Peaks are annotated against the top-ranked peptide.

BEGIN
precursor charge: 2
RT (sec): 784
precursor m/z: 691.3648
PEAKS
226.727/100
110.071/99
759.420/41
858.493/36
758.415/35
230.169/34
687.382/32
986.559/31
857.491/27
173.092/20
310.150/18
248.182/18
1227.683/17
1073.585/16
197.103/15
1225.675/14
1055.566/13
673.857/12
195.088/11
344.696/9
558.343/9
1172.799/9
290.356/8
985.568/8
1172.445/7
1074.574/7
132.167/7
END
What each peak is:
ion	m/z
y2 +GP	173.09
y3 +H	310.15
b3 +[TMT6plex]-SLQ	558.34
b4 +E	687.38
b5 +A	758.42
b6 +V	857.49
b7 +Q	985.57
b8-NH3	1055.57
int(HG)	195.09
imm H	110.07
cleaved tag	230.17
Rank 1: [TMT6plex]-SLQEAVQSHGP (99%)
Error: -3.6 ppm
Share of listed intensity explained: 47%
Cleavages seen: 7 of 10
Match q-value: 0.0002
Precursor neutral mass: 1380.715 Da
Order not shown by the fragments: S1-Q3, G10-P11

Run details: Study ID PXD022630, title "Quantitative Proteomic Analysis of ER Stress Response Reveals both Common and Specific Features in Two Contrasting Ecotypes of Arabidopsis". Sample species: Arabidopsis thaliana. Recorded for this sample: material: whole seedlings. Digested with trypsin. Setup: Q Exactive, HCD.